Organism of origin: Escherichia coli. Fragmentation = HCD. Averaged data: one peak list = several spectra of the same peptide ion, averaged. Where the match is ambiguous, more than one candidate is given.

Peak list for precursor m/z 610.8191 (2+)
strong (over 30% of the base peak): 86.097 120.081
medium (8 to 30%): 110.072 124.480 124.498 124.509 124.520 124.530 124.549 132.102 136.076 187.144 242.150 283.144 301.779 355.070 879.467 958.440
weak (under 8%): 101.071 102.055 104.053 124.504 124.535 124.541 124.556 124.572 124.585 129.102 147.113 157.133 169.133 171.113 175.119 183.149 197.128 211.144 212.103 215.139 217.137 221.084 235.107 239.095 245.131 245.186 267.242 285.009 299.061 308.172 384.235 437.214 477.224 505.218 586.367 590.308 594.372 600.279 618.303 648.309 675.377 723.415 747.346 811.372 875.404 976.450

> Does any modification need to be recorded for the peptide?
No modification to report.

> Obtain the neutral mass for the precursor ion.
Neutral mass = 2 × (m/z − 1.00728) = 1219.624 Da.

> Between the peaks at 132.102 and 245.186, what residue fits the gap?
The separation is 113.084, consistent with leucine or isoleucine (L/I) at residue mass 113.084.

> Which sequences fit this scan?
- FYGHLEQTLL - 99%

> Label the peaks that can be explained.
imm L/I at 86.097; imm Q at 101.071; imm E at 102.055; imm H at 110.072; imm F at 120.081; y1 at 132.102; imm Y at 136.076; internal TL-CO at 187.144; internal TL-H2O at 197.128; internal TL at 215.139; y2 at 245.186; a2 at 283.144; internal GHL at 308.172; internal GHLE at 437.214; a4 at 477.224; b4 at 505.218; a5 at 590.308; b5 at 618.303; b6 at 747.346; b7 at 875.404; b8-H2O at 958.440; b8 at 976.450

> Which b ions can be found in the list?
b4, b5, b6, b7 and b8.

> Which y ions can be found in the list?
y1 and y2.

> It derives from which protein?
tRNA (cytidine/uridine-2'-O-)-methyltransferase TrmJ (trmJ, P0AE01), residues 186 to 195.

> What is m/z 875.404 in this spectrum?
m/z 875.404 represents b7, namely the first 7 residues (FYGHLEQ), charge 1+.